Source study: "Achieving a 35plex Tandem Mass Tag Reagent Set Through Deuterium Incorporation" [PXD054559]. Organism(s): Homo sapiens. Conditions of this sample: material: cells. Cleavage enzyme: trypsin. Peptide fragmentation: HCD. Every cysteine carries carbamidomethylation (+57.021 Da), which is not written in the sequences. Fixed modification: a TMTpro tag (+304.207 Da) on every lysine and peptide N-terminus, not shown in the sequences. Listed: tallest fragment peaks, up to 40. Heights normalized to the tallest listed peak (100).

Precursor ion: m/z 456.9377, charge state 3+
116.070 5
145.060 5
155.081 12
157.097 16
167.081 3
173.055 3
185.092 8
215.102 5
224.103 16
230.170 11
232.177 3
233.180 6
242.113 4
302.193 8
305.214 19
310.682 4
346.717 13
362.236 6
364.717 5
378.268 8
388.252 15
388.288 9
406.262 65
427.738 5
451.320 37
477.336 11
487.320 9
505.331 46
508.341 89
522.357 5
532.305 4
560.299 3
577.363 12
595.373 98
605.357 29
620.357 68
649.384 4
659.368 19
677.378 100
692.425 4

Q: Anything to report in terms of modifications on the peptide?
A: No, none.

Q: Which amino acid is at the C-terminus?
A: K, lysine.

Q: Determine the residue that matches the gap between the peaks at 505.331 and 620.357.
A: The distance between the peaks is 115.026, which fits the residue mass of aspartate (D), 115.027.

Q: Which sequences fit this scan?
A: {"TVDGPSGK": "secure, 99%"}

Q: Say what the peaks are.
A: SG internal = 145.060 | GP internal = 155.081 | PS-CO internal = 157.097 | PS-H2O internal = 167.081 | DG internal = 173.055 | PS internal = 185.092 | VD internal = 215.102 | GPS-H2O internal = 224.103 | GPS internal = 242.113 | cleaved tag = 305.214 | y4++ = 346.717 | a1 = 378.268 | b1 = 406.262 | y1 = 451.320 | a2 = 477.336 | b2-H2O = 487.320 | b2 = 505.331 | y2 = 508.341 | y3-H2O = 577.363 | y3 = 595.373 | b3 = 620.357 | a4 = 649.384 | b4-H2O = 659.368 | b4 = 677.378 | y4 = 692.425

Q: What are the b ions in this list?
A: b1, b2, b3 and b4.